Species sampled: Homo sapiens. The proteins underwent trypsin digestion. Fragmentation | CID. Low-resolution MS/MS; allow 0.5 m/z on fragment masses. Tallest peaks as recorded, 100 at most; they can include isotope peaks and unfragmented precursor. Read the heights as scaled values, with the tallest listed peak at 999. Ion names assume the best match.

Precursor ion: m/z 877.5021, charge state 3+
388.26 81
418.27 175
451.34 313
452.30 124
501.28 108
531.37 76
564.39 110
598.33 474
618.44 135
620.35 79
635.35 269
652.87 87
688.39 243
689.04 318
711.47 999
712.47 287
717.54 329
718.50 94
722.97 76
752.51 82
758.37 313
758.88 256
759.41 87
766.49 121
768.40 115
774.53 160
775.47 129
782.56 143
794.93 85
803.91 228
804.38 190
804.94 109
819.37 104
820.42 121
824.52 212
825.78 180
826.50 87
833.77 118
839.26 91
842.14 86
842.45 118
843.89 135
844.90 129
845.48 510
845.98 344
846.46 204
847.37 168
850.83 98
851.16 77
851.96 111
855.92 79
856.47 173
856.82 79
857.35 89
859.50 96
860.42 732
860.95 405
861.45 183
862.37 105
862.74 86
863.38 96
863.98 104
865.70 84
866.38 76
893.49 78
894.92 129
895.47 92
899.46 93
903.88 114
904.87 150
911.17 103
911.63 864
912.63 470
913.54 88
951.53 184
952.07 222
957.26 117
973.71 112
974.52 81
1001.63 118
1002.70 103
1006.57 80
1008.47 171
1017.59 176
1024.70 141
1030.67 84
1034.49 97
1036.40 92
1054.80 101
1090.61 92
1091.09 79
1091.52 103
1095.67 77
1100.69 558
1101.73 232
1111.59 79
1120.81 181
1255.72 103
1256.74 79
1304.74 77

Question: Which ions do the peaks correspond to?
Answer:
- y1, 451.34
- y2, 598.33
- y3, 711.47
- y4, 824.52
- y5, 911.63
- y6, 1024.70
- y7, 1095.67
- y8, 1255.72
- y13++, 851.16
- b1, 418.27
- b3, 618.44
- b4, 717.54
- b5, 774.53
- b8, 1001.63
- b9, 1100.69
- b11, 1304.74
- b11++, 652.87
- b12++, 688.39
- b13++, 768.40
- b14++, 803.91
- b15++, 860.42
- b19++, 1090.61
- y5-H2O, 893.49
- y1 13C, 452.30
- y3 13C, 712.47
- b4 13C, 718.50
- y5 13C, 912.63
- b9 13C, 1101.73
- y8 13C, 1256.74

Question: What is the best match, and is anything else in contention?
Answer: [TMTpro]-ITVVGVGAVGM[Oxidation]AC[Carbamidomethyl]AISILM[Oxidation]K[TMTpro] (0.99)

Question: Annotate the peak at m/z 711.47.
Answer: m/z 711.47 is labelled y3, which refers to the last 3 residues (LMK), charge 1+.

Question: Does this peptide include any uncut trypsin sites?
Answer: No missed sites.

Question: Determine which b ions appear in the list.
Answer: b1, b3, b4, b5, b8, b9, b11, b12, b13, b14, b15 and b19.